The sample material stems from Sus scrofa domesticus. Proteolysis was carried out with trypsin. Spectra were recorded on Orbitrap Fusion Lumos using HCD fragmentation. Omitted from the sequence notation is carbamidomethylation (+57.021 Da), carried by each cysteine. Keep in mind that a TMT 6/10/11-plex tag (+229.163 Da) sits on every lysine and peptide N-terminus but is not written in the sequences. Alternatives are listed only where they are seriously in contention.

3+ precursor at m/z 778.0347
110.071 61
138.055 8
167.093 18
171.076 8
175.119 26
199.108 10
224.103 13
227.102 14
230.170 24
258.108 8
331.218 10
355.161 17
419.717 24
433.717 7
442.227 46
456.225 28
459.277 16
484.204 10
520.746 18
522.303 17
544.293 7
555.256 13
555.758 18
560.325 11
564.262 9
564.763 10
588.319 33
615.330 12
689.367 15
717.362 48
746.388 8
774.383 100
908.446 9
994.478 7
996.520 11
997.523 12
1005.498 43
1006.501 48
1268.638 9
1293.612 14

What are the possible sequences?
  TQEEGHESAEPEQEAYLR 0.99

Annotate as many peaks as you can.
{"175.12": "y1+", "522.30": "y4+", "908.45": "y7+", "1005.50": "y8+", "331.22": "b1+", "459.28": "b2+", "588.32": "b3+", "717.36": "b4+", "774.38": "b5+", "456.23": "b6++", "520.75": "b7++", "564.26": "b8++", "555.26": "b8-H2O++", "560.33": "a3+", "689.37": "a4+", "746.39": "a5+", "199.11": "internal EP-CO", "227.10": "internal EP", "258.11": "internal QE", "355.16": "internal PEQ", "484.20": "internal EPEQ", "110.07": "H immonium", "230.17": "whole tag", "564.76": "b8++ 13C", "1006.50": "y8+ 13C"}

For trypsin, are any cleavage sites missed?
No site was missed.

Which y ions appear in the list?
y1, y4, y7 and y8.